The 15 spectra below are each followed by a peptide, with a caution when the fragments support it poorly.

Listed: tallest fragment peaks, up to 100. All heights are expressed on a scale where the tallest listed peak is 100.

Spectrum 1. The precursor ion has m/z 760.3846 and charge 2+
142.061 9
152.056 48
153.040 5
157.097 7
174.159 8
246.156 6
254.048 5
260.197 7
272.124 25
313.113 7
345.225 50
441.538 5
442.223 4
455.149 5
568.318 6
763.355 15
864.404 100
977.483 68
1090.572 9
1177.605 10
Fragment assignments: 157.097: b2; 246.156: y2; 272.124: b3; 345.225: y3; 763.355: y7; 864.404: y8; 977.483: y9; 1090.572: y10; 1177.605: y11
Potential peptides: {"GVDASLITSSEN[+0.9840]VAR": "98%"}

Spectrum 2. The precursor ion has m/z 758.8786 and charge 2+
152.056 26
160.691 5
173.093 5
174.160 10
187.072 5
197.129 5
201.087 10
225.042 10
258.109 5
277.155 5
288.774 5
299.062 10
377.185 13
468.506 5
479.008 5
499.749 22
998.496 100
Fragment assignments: 173.093: a2; 187.072: internal-EG; 201.087: b2; 258.109: b3; 499.749: y9²⁺; 998.496: y9
Potential peptides: {"AEGFLPPDAVGWEK isolated at M+1": "60%", "anything else": "40%"}

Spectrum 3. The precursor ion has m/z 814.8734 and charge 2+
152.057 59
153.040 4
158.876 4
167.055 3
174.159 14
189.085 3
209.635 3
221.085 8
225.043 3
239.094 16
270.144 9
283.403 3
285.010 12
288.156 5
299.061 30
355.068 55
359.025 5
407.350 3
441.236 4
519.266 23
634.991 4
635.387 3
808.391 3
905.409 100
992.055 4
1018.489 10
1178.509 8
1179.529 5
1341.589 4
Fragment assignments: 189.085: b2; 270.144: b3-H2O; 288.156: b3; 519.266: y4; 905.409: y8; 1018.489: y9; 1178.509: y10; 1341.589: y11
Potential peptides: {"TSVYC[+57.0215]LPSSN[+0.9840]SWAR": "85%", "anything else": "15%"}

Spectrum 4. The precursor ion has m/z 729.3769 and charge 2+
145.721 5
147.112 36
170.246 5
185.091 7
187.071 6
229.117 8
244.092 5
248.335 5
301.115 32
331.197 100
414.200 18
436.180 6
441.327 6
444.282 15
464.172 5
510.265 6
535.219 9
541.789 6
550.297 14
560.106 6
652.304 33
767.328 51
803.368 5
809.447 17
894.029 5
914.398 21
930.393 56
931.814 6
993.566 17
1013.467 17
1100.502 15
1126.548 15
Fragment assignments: 147.112: y1; 185.091: internal-PS; 187.071: b2; 229.117: internal-EV; 301.115: b3; 331.197: y3; 436.180: a4; 444.282: y4; 464.172: b4; 535.219: b5; 809.447: y7; 914.398: b8; 993.566: y9; 1013.467: b9; 1126.548: b10
Potential peptides: {"ADNYAIHEVLPSK isolated at M+1": "99%"}

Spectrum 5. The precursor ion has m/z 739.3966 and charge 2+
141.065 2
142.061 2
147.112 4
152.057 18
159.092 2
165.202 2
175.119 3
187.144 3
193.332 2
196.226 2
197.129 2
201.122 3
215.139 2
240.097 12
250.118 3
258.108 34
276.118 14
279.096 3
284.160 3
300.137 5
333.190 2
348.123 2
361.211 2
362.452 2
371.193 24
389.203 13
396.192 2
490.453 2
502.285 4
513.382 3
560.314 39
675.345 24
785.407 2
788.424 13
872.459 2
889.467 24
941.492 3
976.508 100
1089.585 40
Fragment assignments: 175.119: y1; 187.144: internal-TL-CO; 197.129: internal-TL-H2O; 201.122: internal-LS; 215.139: internal-TL; 258.108: b3-H2O; 276.118: b3; 371.193: b4-H2O; 389.203: b4; 502.285: b5; 560.314: y5; 675.345: y6; 788.424: y7; 889.467: y8; 976.508: y9; 1089.585: y10
Potential peptides: {"SSTLLSTLDGLTNR": "99%"}

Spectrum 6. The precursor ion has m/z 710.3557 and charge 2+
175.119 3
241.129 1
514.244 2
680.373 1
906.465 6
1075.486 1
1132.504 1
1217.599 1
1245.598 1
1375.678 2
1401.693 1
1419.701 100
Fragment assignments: 175.119: y1; 514.244: b4; 680.373: y6; 906.465: y8; 1075.486: b9; 1132.504: b10; 1217.599: a11; 1245.598: b11; 1419.701: p
Potential peptides: {"C[+39.9949]ITRPETAYGLR": "35%", "anything else": "65%"}

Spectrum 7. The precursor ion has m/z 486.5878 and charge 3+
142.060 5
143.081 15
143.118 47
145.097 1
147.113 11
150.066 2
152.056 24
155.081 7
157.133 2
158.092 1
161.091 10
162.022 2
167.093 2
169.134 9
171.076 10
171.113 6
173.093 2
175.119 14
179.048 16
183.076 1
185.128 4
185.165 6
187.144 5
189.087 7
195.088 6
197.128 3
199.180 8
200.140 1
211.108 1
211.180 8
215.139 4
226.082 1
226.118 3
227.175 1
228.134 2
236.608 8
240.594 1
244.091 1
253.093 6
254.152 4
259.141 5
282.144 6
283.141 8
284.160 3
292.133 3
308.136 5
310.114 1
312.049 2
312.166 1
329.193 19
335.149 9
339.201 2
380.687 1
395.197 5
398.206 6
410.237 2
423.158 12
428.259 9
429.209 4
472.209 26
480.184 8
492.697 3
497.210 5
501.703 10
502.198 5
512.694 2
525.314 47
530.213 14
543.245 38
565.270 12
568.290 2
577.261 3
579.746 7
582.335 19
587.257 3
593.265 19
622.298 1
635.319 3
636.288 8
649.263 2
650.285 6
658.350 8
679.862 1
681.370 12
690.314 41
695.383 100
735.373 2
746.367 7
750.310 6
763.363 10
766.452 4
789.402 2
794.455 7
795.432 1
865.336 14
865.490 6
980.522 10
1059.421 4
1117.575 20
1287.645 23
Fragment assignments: 143.081: internal-P[+15.9949]G-CO; 143.118: a2; 155.081: internal-GP; 158.092: y1-NH3; 167.093: internal-GH-CO; 169.134: internal-PV-CO; 171.076: internal-P[+15.9949]G; 171.113: b2; 175.119: y1; 195.088: internal-GH; 197.128: internal-PV; 253.093: internal-HD; 254.152: internal-GPV; 284.160: b3; 308.136: internal-P[+15.9949]GH; 310.114: internal-GHD; 312.166: y3-NH3; 329.193: y3; 428.259: y4; 480.184: internal-P[+15.9949]GHDG; 525.314: y5; 565.270: a6; 582.335: y6; 593.265: b6; 622.298: a7; 635.319: y13-H2O²⁺; 650.285: b7; 695.383: y7; 865.490: y9; 980.522: y10; 1117.575: y11; 1287.645: y13
Potential peptides: {"GLP[+15.9949]GHDGLP[+15.9949]GPVGPR": "90%"}

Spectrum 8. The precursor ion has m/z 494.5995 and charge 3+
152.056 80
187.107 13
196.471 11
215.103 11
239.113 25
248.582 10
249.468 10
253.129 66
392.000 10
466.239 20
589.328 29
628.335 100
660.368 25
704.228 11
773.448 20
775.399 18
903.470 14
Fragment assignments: 253.129: y2; 466.239: y4; 628.335: b6; 775.399: b7; 903.470: b8
Potential peptides: {"RVLSGDFQIVNPH": "90%"}

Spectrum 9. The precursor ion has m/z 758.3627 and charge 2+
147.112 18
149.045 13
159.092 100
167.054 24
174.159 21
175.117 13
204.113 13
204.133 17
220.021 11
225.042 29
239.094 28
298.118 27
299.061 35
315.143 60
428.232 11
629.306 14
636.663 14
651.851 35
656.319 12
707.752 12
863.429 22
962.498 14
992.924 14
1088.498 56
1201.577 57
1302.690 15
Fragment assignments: 147.112: y1; 159.092: imm(W); 204.133: y2; 298.118: b2-NH3; 315.143: b2; 428.232: b3; 656.319: y11-H2O²⁺; 1088.498: y9; 1201.577: y10
Potential peptides: {"WQLNIQHMC[+57.0215]TGK": "75%", "anything else": "25%"}

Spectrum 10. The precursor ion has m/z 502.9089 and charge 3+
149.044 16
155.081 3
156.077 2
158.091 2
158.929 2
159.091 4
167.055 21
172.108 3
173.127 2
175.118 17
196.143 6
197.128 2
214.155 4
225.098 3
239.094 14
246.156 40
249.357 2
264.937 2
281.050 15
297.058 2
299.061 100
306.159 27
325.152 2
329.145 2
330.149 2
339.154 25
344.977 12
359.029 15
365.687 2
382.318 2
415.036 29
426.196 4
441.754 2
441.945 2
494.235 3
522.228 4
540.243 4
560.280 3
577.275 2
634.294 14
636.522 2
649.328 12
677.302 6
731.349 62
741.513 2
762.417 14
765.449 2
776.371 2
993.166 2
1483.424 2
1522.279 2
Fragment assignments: 158.091: y1-NH3; 175.118: y1; 225.098: a2; 306.159: y2; 329.145: internal-GVGD; 330.149: b6-H2O²⁺; 339.154: b6²⁺; 426.196: internal-PGVGD; 522.228: b5-H2O; 540.243: b5; 577.275: y5; 634.294: y6; 677.302: b6; 731.349: y7; 776.371: b7
Potential peptides: {"N[+0.9840]HSSIHVPGVGDMR": "95%"}

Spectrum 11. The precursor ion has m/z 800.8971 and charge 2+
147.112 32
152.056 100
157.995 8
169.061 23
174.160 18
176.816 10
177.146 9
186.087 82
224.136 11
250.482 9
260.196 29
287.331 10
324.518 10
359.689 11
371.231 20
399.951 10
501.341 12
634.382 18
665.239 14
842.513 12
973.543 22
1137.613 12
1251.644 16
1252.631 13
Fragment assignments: 147.112: y1; 169.061: b2-NH3; 186.087: b2; 260.196: y2; 371.231: y3-NH3; 501.341: y4; 842.513: y7; 973.543: y8; 1251.644: y10
Potential peptides: {"ANYDYMNNLLQIK isolated at M+1": "99%"}

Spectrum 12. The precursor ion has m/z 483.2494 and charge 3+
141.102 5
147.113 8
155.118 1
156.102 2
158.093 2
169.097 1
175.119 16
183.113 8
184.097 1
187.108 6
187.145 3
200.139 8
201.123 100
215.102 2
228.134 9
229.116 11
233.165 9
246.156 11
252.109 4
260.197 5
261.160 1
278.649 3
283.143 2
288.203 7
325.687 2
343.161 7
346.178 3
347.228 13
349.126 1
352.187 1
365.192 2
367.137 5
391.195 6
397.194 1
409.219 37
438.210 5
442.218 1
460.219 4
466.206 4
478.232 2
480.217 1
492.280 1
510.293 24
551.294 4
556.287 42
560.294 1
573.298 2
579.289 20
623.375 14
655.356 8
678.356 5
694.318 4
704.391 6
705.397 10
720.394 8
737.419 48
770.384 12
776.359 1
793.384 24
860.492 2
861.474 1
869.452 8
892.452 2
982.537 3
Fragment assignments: 158.093: y1-NH3; 175.119: y1; 187.108: a2; 215.102: b2; 246.156: y2; 278.649: y4²⁺; 365.192: internal-NHL; 367.137: internal-N[+0.9840]NH; 397.194: b7²⁺; 409.219: y3; 438.210: a4; 466.206: b4; 480.217: internal-N[+0.9840]NHL; 551.294: y9-H2O²⁺; 556.287: y4; 579.289: b5; 655.356: y5; 678.356: b6; 770.384: y6; 776.359: b7-NH3; 793.384: b7; 869.452: y7; 892.452: b8; 982.537: y8
Potential peptides: {"VN[+0.9840]NHLVDVFYAR": "80%", "VNN[+0.9840]HLVDVFYAR": "15%"}

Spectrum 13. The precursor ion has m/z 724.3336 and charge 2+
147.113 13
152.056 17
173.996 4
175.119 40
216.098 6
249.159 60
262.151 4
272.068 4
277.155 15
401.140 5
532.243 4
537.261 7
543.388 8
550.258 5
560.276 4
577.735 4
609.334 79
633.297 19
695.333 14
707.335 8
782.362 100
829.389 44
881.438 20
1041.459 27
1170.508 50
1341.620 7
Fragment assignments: 175.119: y1; 249.159: a2; 262.151: y2; 277.155: b2; 537.261: y5; 633.297: y12-H2O²⁺; 695.333: y7; 782.362: y8; 881.438: y9; 1041.459: y10; 1170.508: y11
Potential peptides: {"YIEC[+57.0215]VSGTSSTSR isolated at M+1": "99%"}

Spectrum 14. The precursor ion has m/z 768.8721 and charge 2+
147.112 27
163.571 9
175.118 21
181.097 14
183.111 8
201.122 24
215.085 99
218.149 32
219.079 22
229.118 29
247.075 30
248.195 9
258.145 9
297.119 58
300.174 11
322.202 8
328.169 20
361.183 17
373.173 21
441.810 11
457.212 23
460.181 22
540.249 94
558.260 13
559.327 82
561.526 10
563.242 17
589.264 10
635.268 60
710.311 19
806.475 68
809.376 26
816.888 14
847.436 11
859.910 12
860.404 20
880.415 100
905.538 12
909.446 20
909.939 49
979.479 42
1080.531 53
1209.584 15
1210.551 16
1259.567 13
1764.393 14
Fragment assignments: 175.118: y1; 183.111: internal-TV-H2O; 201.122: internal-TV; 215.085: b2; 300.174: a3; 328.169: b3; 361.183: y3; 457.212: b4; 540.249: b5-H2O; 558.260: b5; 563.242: y5; 710.311: y6; 809.376: y7; 880.415: y8; 979.479: y9; 1080.531: y10; 1209.584: y11
Potential peptides: {"[+26.0157]-MGIETVAVFSDADR": "90%"}

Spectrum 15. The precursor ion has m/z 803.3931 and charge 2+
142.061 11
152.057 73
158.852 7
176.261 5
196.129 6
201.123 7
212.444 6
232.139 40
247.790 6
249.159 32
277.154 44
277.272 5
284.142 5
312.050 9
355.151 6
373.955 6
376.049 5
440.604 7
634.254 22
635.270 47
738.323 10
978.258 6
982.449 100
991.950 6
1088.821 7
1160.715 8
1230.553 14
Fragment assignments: 201.123: internal-VT; 232.139: y2; 249.159: a2; 277.154: b2; 738.323: y6; 982.449: y8; 1230.553: y10
Potential peptides: {"YLVTFPFPYMN[+0.9840]GR": "85%", "anything else": "15%"}

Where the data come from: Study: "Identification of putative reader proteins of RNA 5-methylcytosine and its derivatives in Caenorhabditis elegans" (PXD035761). Organism(s): Caenorhabditis elegans. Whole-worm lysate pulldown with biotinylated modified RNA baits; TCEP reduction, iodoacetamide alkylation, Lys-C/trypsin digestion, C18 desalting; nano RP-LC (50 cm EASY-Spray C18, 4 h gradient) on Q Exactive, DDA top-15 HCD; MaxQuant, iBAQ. Protein cleavage by trypsin. Spectra were acquired on Q Exactive. Fragment m/z values are singly charged equivalents where a charge could be assigned, and as recorded otherwise.